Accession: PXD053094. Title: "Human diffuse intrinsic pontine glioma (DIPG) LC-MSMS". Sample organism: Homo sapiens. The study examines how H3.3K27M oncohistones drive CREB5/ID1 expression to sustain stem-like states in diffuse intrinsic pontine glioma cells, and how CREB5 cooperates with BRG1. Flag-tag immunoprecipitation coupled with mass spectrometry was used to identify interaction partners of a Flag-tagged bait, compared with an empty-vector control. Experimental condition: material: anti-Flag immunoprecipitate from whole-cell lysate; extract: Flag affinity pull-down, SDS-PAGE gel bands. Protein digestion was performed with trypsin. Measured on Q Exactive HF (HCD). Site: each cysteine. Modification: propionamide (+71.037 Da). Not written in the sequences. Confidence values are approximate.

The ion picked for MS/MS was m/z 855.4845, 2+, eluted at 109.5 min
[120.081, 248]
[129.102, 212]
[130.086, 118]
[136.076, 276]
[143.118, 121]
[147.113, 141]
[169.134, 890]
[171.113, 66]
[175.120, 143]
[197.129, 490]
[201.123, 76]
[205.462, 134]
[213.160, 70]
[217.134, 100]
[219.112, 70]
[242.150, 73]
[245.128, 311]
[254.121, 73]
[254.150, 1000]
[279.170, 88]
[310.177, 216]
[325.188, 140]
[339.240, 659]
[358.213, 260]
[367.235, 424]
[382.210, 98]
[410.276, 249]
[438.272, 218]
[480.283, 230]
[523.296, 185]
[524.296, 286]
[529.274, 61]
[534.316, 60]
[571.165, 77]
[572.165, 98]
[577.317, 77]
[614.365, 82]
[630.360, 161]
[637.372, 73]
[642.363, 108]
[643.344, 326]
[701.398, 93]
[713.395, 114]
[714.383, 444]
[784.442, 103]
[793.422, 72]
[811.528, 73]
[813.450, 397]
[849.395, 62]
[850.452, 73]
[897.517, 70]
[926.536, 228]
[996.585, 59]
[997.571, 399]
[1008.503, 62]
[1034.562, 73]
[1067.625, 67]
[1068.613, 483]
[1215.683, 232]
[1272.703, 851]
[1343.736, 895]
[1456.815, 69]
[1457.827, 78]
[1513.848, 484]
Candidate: PVGIAGFAAIVAYGLYK (confidence 0.99)
PTMs: none
Molecular formula: C84H128N18O20
Calculated mass: 1708.9552 Da
Explained intensity: 79%
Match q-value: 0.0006
Protein's organism: Homo sapiens
Precursor neutral mass: 1708.954 Da
Cleavage: one end was not made by the enzyme
Fragment assignments: 147.113 [y1], 310.177 [y2], 480.283 [y4], 643.344 [y5], 714.383 [y6], 813.450 [y7], 926.536 [y8], 997.571 [y9], 1068.613 [y10], 1215.683 [y11], 1272.703 [y12], 1343.736 [y13], 1456.815 [y14], 1513.848 [y15], 197.129 [b2], 254.150 [b3], 367.235 [b4], 438.272 [b5], 642.363 [b7], 713.395 [b8], 784.442 [b9], 897.517 [b10], 996.585 [b11], 1067.625 [b12], 129.102 [y1-18], 130.086 [y1-17], 169.134 [a2], 339.240 [a4], 410.276 [a5], 614.365 [a7], 143.118 [int. GI-28], 171.113 [int. GI], 213.160 [int. IV], 219.112 [int. FA], 242.150 [int. GIA], 120.081 [Imm-F], 136.076 [Imm-Y], 1457.827 [y14+i]